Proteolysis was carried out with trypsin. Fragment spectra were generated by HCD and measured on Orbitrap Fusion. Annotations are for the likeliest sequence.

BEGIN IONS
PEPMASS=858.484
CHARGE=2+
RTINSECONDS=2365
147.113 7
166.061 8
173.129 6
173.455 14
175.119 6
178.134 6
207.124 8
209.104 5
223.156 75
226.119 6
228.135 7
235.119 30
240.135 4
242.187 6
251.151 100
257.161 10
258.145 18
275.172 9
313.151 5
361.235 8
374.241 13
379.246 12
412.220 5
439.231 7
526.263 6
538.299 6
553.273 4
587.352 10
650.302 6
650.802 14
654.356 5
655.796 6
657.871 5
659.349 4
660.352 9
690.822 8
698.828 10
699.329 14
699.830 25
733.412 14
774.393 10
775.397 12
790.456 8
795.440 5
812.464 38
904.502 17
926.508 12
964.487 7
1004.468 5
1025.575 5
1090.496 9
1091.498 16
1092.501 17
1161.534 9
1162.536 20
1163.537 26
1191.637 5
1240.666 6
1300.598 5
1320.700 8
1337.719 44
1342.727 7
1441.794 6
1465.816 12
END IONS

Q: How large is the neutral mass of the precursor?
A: Neutral mass: 1714.953 Da; formula: (m/z − 1.00728) × 2.

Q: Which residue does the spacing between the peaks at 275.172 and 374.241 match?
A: Taking the difference yields 99.069, in agreement with valine (V), residue mass 99.068.

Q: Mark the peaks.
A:
mz,ion
147.113,y1
223.156,a2
226.119,PQ internal
228.135,QV internal
242.187,LK internal
251.151,b2
257.161,y2-H2O
258.145,y2-NH3
275.172,y2
313.151,PSQ internal
361.235,b3-H2O
374.241,y3
379.246,b3
412.220,PSQV internal
439.231,QVNP internal
526.263,PSQVN internal
538.299,PQGGVV internal
587.352,y6
660.352,y13-H2O^2
733.412,y14^2
790.456,b7
795.440,y8-NH3
812.464,y8
904.502,b8
926.508,y9
1025.575,y10
1240.666,y12
1320.700,y13-NH3
1337.719,y13
1342.727,b13
1441.794,b14
1465.816,y14

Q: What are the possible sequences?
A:
#1 HLKPSQVNPQGGVVQK (0.99)

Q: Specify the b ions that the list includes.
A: b2, b3, b7, b8, b13 and b14.

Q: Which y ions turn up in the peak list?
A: y1, y2, y3, y6, y8, y9, y10, y12, y13 and y14.